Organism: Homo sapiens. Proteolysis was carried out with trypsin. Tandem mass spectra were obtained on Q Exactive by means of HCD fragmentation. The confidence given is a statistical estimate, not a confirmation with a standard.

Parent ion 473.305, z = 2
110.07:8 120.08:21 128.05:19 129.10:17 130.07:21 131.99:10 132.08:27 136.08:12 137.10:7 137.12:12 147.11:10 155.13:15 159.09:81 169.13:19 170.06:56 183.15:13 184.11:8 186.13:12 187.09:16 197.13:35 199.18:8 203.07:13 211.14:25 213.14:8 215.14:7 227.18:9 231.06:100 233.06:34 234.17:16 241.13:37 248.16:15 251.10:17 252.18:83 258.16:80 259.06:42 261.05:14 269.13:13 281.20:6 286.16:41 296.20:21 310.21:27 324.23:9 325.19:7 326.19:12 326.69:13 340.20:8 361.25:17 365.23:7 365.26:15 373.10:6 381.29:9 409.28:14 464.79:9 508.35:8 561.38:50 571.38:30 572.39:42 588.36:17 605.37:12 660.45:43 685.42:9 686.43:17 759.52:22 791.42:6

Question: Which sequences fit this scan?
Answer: {"WVVPVLPK(+8.01)": "99%"}

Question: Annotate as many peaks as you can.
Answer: y1-18 = 137.12; y1 = 155.13; W immonium = 159.09; y2-18 = 234.17; y2 = 252.18; a2 = 258.16; y5^2+ = 281.20; b2 = 286.16; int VVP = 296.20; int PVL = 310.21; y3 = 365.26; prec-17^2+ = 464.79; y5 = 561.38; y6 = 660.45; y7 = 759.52